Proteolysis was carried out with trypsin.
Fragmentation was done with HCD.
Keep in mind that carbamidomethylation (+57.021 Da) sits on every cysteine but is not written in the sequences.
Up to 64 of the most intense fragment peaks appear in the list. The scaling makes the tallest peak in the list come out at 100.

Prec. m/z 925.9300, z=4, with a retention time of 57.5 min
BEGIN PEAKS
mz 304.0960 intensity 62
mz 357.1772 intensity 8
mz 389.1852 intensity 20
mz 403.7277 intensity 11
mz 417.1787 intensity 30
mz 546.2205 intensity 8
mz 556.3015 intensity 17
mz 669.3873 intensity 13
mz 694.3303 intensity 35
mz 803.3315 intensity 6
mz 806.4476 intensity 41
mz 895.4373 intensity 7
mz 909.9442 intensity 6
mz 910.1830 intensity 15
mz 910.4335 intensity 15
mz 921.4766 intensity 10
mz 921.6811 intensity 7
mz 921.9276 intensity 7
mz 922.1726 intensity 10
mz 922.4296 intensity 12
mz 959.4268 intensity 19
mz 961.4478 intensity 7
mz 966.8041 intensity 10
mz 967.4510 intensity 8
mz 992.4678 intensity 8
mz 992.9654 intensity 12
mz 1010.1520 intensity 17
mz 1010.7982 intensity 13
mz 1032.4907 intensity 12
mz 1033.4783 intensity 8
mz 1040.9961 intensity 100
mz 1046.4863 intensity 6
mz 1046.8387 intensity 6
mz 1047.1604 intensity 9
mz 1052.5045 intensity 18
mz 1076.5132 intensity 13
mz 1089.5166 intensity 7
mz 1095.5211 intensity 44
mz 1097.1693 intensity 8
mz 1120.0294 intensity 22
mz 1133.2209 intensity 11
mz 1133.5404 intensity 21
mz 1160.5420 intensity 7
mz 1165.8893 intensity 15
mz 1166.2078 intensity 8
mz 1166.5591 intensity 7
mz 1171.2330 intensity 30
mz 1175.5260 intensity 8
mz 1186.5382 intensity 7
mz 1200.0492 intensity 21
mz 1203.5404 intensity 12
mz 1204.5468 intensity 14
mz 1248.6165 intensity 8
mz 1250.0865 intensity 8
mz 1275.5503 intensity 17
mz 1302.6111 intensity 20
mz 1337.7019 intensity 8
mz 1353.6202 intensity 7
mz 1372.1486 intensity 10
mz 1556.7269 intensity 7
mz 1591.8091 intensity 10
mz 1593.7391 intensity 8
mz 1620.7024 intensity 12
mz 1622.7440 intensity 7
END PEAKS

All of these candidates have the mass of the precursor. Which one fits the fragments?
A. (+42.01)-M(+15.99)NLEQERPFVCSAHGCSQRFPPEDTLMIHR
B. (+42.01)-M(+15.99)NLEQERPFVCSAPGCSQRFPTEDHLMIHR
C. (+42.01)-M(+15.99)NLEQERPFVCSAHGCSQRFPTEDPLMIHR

Selected: B, (+42.01)-M(+15.99)NLEQERPFVCSAPGCSQRFPTEDHLMIHR.

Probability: 0.99
What each peak is: 304.0960 (b2), 357.1772 (internal NLE), 389.1852 (a3), 403.7277 (y6 2+), 417.1787 (b3), 546.2205 (b4), 556.3015 (y4), 669.3873 (y5), 694.3303 (y17 3+), 803.3315 (b6), 806.4476 (y6), 921.4766 (y7), 921.6811 (prec-NH3 4+), 921.9276 (prec-NH3 4+ M+1), 922.1726 (prec-NH3 4+ M+2), 922.4296 (prec-NH3 4+ M+3), 959.4268 (b7), 966.8041 (y24 3+), 992.4678 (y16 2+), 992.9654 (y16 2+ M+1), 1032.4907 (y8-H2O), 1033.4783 (y8-NH3), 1040.9961 (y17 2+), 1052.5045 (y26 3+), 1076.5132 (y18 2+), 1095.5211 (y27 3+), 1120.0294 (y19 2+), 1133.2209 (y28 3+), 1133.5404 (y9-H2O), 1171.2330 (y29 3+), 1186.5382 (b9-NH3), 1200.0492 (y20 2+), 1203.5404 (b9), 1204.5468 (b9 M+1), 1248.6165 (y10), 1275.5503 (b21 2+), 1302.6111 (b10), 1556.7269 (b13-CH4SO), 1620.7024 (b13)